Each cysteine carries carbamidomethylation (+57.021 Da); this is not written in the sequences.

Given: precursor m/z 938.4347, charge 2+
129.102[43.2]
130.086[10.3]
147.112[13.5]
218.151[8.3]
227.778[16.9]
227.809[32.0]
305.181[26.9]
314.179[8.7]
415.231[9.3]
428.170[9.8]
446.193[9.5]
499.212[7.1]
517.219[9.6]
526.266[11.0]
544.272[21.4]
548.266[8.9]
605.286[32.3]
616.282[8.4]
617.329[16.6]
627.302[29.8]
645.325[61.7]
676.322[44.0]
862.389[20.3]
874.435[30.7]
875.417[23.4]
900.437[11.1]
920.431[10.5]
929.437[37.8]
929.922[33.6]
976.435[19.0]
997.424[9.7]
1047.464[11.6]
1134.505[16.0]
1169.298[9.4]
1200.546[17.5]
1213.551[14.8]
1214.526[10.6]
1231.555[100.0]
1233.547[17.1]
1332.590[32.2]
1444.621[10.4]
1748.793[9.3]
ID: KAGGTETPSANGEAGGGESAK - very high, 99%
PTMs: none; Chemical formula: C74H122N24O33; Theoretical neutral mass: 1874.8606 Da; Matched intensity: 76%; Backbone bonds with an ion: 14 of 20; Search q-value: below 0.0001; Protein: DnaJ homolog subfamily B member 12 (Dnajb12, Q9QYI4); Species: Mus musculus
Interpreted peaks: 129.10: y1-H2O; 130.09: y1-NH3; 147.11: y1; 218.15: y2; 305.18: y3; 314.18: b4; 415.23: b5; 526.27: b6-H2O; 544.27: b6; 548.27: y6; 605.29: y7; 616.28: y14 2+; 627.30: b7-H2O; 645.33: b7; 676.32: y8; 862.39: y10; 900.44: b10; 929.44: p-H2O 2+; 929.92: p-NH3 2+; 976.44: y11; 1047.46: y12; 1134.51: y13; 1200.55: b13; 1213.55: y14-H2O; 1214.53: y14-NH3; 1231.56: y14; 1332.59: y15; 1444.62: y16-NH3

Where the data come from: Sample organism: Mus musculus. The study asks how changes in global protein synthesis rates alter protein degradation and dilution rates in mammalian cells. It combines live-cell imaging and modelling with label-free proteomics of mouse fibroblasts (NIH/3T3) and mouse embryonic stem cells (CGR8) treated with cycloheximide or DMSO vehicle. For digestion, trypsin was used. The mass spectrometer used was Orbitrap Exploris 480, with HCD as the fragmentation method.